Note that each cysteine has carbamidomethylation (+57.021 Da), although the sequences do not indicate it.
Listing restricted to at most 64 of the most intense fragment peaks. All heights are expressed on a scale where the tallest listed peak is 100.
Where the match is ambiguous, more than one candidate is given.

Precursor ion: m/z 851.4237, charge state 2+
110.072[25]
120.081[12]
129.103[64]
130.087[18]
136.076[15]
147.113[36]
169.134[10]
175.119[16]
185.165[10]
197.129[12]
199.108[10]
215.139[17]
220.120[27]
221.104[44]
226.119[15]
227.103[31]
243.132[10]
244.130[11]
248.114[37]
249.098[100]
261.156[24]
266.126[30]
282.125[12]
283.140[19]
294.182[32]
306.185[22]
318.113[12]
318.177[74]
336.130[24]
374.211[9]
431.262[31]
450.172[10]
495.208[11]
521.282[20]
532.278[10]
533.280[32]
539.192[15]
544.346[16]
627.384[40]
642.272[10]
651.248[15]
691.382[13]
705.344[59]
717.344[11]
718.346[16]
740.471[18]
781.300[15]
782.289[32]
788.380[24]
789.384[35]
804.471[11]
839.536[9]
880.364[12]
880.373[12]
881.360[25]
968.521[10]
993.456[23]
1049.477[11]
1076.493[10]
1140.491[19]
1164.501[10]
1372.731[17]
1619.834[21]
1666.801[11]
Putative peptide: QHSNSNMVIM[+15.9949]LIGNK, probability 99%
Modifications: oxidation on M10
Molecular formula: C70H120N22O23S2
Precursor neutral mass: 1700.833 Da
Order not fixed by the main ion series: Q1-H2, S3-V8
Fragment assignments:
- imm H, 110.07
- y_1-H2O, 129.10
- y_1-NH3, 130.09
- y_1, 147.11
- y_2-NH3, 244.13
- b_2-H2O, 248.11
- b_2-NH3, 249.10
- y_2, 261.16
- b_2, 266.13
- y_3, 318.18
- b_3-NH3, 336.13
- int IM[+15.9949]L, 374.21
- y_4, 431.26
- b_4-NH3, 450.17
- y_5, 544.35
- y_6-CH4SO, 627.38
- b_6-NH3, 651.25
- y_6, 691.38
- y_7-CH4SO, 740.47
- b_7-H2O, 781.30
- b_7-NH3, 782.29
- y_7, 804.47
- y_8-CH4SO, 839.54
- b_8-H2O, 880.37
- b_8-NH3, 881.36
- b_9-H2O, 993.46
- b_10-H2O, 1140.49
- y_13-CH4SO, 1372.73

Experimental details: Species listed for the study: Spodoptera frugiperda and Trichoplusia ni. Experimental condition: strain: Sf21; material: cells; extract: tryptic peptides, high pH reversed-phase prefractionated; method: MaxQuant Andromeda peak list, HCD FTMS. The digestion used trypsin. Processing: isotope clusters collapsed and converted to charge 1; other peaks left as measured.